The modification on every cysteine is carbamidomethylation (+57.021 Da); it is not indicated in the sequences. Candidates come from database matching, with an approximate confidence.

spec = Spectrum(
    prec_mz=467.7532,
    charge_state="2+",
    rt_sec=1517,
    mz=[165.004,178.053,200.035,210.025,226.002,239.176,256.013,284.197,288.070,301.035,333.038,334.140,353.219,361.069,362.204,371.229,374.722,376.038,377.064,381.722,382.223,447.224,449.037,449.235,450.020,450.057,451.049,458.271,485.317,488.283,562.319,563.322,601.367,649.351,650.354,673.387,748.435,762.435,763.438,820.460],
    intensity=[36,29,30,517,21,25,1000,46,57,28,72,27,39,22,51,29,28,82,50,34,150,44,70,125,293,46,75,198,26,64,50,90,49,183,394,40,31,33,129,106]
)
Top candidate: DAFIINNK [0.90]
PTMs: none
Calculated monoisotopic mass: 933.4920 Da
Error: -0.1 ppm
Explained intensity: 6%
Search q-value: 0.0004
Order not shown by the fragments: D1-A2, I5-K8
Fragment ions:
488.28,y4
601.37,y5 +I
748.44,y6 +F
374.72,y6^2
334.14,b3 +DAF
447.22,b4 +I

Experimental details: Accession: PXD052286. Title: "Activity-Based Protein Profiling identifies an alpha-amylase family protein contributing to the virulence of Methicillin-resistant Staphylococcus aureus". The sample analysed here came from Staphylococcus aureus. Live cells labelled with biotinylated probes (2 µM) or DMSO, lysed in RIPA, streptavidin enrichment, on-bead trypsin digestion, C18 cleanup; nanoLC C18 60 min gradient, Orbitrap Exploris 480 DDA Top20; Proteome Discoverer 2.5. Sample conditions: strain: USA300 JE2; material: cells; medium: tryptic soy agar with 100 mM MgCl2; time: 24 h growth; extract: streptavidin enrichment of probe-labelled proteins. Proteins were proteolysed with trypsin. These are CID spectra.